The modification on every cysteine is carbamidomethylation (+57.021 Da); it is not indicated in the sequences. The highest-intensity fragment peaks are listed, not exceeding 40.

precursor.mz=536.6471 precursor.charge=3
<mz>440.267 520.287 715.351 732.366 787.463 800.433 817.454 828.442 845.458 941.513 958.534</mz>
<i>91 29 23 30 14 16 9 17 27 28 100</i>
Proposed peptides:
* LLGKFDLNGIPPAPR | 60%
Marked peaks: 958.534 b9, 440.267 y4, 520.287 y5-NH3, 941.513 b9-NH3, 787.463 b7

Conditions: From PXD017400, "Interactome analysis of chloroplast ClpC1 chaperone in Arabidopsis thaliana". The sample is from Arabidopsis thaliana. Recorded for this sample: material: rosette leaf, StrepTactin affinity eluate. Protein digestion was performed with trypsin. Mass spectrometer used: Q Exactive.